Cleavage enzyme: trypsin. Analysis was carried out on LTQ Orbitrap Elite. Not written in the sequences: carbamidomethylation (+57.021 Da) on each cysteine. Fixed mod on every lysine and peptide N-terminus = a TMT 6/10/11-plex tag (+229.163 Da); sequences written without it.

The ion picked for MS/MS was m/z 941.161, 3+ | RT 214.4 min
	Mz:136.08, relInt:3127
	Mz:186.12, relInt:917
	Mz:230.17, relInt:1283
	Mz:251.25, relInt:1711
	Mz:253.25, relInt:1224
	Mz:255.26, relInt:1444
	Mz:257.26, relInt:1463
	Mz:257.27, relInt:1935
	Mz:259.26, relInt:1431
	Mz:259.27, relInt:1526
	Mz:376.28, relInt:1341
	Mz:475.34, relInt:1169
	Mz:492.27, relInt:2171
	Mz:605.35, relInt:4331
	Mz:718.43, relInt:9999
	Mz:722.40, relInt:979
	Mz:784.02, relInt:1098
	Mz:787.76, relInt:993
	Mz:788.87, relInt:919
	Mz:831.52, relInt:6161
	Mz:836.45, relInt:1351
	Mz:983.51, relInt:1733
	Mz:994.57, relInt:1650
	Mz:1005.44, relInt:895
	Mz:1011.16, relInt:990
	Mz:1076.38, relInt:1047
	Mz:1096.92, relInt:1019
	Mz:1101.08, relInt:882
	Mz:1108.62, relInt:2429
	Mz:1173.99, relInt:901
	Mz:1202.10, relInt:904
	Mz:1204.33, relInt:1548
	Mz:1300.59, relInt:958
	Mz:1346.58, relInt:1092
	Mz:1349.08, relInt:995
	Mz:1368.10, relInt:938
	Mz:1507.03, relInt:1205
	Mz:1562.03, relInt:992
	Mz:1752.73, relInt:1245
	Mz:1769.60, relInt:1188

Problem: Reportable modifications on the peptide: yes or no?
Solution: No reportable modification.

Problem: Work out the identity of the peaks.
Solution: 376.28 is y1 | 475.34 is y2 | 722.40 is y4 | 836.45 is y5 | 983.51 is y6 | 492.27 is b2 | 605.35 is b3 | 718.43 is b4 | 831.52 is b5 | 994.57 is b6 | 1108.62 is b7 | 136.08 is immonium Y | 230.17 is tag ion

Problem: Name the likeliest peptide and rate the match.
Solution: DFLLLYNVLTEQCFNSCVK
P(correct): 99%

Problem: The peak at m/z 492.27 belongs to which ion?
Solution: You are looking at b2 at m/z 492.27, which corresponds to the first 2 residues (DF), charge 1+.

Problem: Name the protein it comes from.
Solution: Mitochondrial import inner membrane translocase subunit (MGAL_10B028510, A0A8B6GU60), residues 16 to 34.